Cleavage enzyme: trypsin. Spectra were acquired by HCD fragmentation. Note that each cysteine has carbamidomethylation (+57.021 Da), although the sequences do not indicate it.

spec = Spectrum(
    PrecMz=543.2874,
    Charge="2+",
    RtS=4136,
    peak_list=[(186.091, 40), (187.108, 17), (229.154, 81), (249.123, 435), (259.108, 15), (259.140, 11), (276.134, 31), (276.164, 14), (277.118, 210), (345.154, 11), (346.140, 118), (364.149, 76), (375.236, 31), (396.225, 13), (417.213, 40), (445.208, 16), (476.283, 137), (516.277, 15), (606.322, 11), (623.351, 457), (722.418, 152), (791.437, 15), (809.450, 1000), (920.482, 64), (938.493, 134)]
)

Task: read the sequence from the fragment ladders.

Neutral mass 1084.560 Da (precursor m/z 543.2874, 2+).

From the C-terminus, the y series, with water plus one proton (19.018) as its origin:
y2 276.164: +257.146 = tentatively E + K, or R + T, order unknown
y3 375.236: +99.072 = V
y4 476.283: +101.047 = T
y5 623.351: +147.068 = F
y6 722.418: +99.067 = V
y7 809.450: +87.032 = S
y8 938.493: +129.043 = perhaps E
Subtracting the last y ion from MH+: 147.07 = F

Stepping through the b ions from the N-terminus, beginning from a proton (1.007):
b2 277.118: +276.111 = tentatively E + F, order unknown
b3 364.149: +87.031 = S

So far the sequence reads F[129.043]SVFTV[257.146], with masses in place of the unread parts.

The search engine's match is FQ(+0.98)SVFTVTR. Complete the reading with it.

Gap 129.043 -> Q(+0.98) (129.043)
Gap 257.146 -> TR (257.149)
The whole peptide comes to 1084.555 Da, against 1084.560 measured.

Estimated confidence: high
Ion assignments:
m/z 187.108: internal SV
m/z 249.123: a2
m/z 259.108: b2-H2O
m/z 259.140: y2-NH3
m/z 276.164: y2
m/z 277.118: b2
m/z 346.140: b3-H2O
m/z 364.149: b3
m/z 375.236: y3
m/z 396.225: y7-H2O(2+)
m/z 445.208: b4-H2O
m/z 476.283: y4
m/z 606.322: y5-NH3
m/z 623.351: y5
m/z 722.418: y6
m/z 791.437: y7-H2O
m/z 809.450: y7
m/z 920.482: y8-H2O
m/z 938.493: y8